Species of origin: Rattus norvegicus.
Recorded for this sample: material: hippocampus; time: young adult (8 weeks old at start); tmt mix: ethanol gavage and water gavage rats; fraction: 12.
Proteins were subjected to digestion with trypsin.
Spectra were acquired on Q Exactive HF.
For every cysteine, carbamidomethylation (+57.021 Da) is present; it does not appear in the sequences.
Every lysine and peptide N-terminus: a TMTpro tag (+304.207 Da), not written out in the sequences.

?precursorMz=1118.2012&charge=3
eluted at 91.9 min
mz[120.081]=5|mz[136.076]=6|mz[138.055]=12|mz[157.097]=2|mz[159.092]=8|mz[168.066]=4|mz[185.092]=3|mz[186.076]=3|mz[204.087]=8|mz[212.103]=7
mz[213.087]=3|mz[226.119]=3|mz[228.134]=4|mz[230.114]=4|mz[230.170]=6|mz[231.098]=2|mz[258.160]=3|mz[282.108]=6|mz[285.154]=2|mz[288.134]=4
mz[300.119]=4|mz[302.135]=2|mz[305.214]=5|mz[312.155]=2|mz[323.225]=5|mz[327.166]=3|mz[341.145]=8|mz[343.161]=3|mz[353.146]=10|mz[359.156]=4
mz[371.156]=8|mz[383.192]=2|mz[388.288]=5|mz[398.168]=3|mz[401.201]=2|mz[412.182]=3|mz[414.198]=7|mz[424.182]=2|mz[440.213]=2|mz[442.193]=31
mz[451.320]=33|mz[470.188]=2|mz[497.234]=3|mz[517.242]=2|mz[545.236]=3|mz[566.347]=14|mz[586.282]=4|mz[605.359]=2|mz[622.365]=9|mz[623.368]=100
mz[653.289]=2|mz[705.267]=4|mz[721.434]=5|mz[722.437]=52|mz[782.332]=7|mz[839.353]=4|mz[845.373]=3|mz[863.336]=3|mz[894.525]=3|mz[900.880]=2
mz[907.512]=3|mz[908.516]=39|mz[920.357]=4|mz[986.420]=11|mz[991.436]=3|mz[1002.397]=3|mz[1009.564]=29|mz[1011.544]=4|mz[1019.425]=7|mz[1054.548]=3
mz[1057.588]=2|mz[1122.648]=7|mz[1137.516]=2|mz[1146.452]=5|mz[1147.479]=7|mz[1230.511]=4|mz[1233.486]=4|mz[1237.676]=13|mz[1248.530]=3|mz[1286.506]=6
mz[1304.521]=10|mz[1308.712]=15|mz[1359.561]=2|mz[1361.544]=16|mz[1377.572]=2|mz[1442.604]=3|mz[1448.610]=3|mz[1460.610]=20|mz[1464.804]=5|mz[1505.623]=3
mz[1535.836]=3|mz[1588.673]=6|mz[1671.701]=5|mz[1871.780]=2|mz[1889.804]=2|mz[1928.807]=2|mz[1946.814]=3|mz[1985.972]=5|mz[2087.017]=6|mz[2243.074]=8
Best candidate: none found